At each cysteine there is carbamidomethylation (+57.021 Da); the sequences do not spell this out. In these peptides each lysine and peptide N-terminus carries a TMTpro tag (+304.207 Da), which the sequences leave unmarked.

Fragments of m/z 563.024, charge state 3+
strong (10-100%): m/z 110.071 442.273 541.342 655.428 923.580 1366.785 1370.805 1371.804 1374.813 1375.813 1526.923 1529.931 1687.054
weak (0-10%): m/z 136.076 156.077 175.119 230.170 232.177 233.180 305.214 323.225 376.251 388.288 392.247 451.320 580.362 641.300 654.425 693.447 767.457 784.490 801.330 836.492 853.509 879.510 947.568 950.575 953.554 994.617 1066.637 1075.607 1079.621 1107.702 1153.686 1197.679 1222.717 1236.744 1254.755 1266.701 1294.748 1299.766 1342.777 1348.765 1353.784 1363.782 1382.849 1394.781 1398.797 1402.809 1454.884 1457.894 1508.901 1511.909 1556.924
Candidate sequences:
  AKDALEK (fairly confident)
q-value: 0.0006
Taxon: Rattus norvegicus
Explained peaks: 305.214 (intact tag), 376.251 (b1), 451.320 (y1), 580.362 (y2), 693.447 (y3), 879.510 (y5), 923.580 (b3), 994.617 (b4), 1107.702 (b5), 1236.744 (b6), 1687.054 (precursor)

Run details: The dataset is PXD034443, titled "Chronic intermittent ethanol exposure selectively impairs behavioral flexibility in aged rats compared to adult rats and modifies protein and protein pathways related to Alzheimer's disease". Source organism: Rattus norvegicus. Recorded for this sample: material: hippocampus; time: aged (70 weeks old at start); tmt mix: ethanol gavage and water gavage rats; fraction: 7. Proteolysis was carried out with trypsin. Note that the instrument was Q Exactive HF.